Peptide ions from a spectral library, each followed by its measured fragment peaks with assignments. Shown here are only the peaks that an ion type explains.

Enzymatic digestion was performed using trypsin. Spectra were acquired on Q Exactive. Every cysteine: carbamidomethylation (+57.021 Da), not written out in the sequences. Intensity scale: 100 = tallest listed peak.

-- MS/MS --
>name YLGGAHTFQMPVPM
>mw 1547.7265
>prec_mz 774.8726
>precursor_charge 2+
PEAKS
101.072 | 2 [imm Q] / 110.072 | 7 [imm H] / 120.081 | 7 [imm F] / 136.076 | 13 [imm Y] / 169.134 | 5 [int(PV-28)] / 197.129 | 2 [int(PV)] / 247.111 | 100 [y2] / 249.160 | 6 [a2] /
277.154 | 2 [b2] / 514.243 | 3 [int(HTFQ)] / 599.289 | 6 [b6] / 682.324 | 3 [b7-18] / 700.332 | 9 [b7] / 829.396 | 3 [b8-18] / 847.410 | 4 [b8] / 957.468 | 3 [b9-18] /
975.457 | 15 [b9] / 1106.505 | 14 [b10]
Estimated confidence: confident

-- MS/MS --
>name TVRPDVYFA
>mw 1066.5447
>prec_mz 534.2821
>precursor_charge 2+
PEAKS
112.088 | 2 [imm R-17] / 120.081 | 100 [imm F] / 136.076 | 40 [imm Y] / 173.129 | 5 [a2] / 201.125 | 2 [b2] / 213.087 | 3 [int(PD)] / 237.124 | 11 [y2] / 283.146 | 3 [int(YF-28)] /
285.157 | 1 [b5^2] / 311.141 | 1 [int(YF)] / 312.158 | 1 [int(PDV)] / 340.199 | 1 [b3-17] / 357.225 | 7 [b3] / 569.305 | 60 [b5] / 640.376 | 2 [a6] / 668.375 | 35 [b6] /
803.443 | 26 [a7] / 831.437 | 26 [b7]
Estimated confidence: fairly confident

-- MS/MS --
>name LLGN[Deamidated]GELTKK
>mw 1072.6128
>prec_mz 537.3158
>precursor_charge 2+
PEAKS
102.056 | 6 [imm E] / 129.103 | 48 [y1-18] / 130.087 | 11 [y1-17] / 147.113 | 17 [y1] / 173.057 | 2 [int(GN[Deamidated])] / 187.072 | 6 [int(GE)] / 199.181 | 100 [a2] / 215.141 | 3 [int(LT)] /
227.176 | 14 [b2] / 230.150 | 16 [int(TK)] / 275.208 | 11 [y2] / 302.100 | 5 [int(N[Deamidated]GE)] / 359.121 | 6 [int(GN[Deamidated]GE)] / 376.256 | 13 [y3] / 489.341 | 6 [y4] / 675.405 | 23 [y6] /
790.432 | 11 [y7] / 829.440 | 8 [y8-18] / 847.455 | 99 [y8] / 960.532 | 7 [y9]
Estimated confidence: confident

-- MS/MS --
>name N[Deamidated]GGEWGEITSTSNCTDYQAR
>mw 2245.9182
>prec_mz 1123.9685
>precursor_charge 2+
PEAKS
159.092 | 33 [imm W] / 175.119 | 38 [y1] / 187.072 | 26 [int(GE)] / 230.077 | 18 [b3] / 246.156 | 8 [y2] / 331.124 | 12 [a4] / 341.108 | 15 [b4-18] / 359.121 | 32 [b4] /
373.151 | 19 [int(GEW)] / 374.213 | 17 [y3] / 430.171 | 9 [int(GGEW)] / 537.277 | 100 [y4] / 545.200 | 11 [b5] / 652.297 | 9 [y5] / 713.248 | 10 [b7-18] / 731.259 | 17 [b7] /
753.353 | 11 [y6] / 1027.418 | 32 [y8] / 1115.459 | 12 [prec-17^2] / 1215.492 | 44 [y10] / 1302.529 | 34 [y11] / 1403.581 | 74 [y12] / 1516.670 | 19 [y13] / 1702.721 | 19 [y15]
Estimated confidence: confident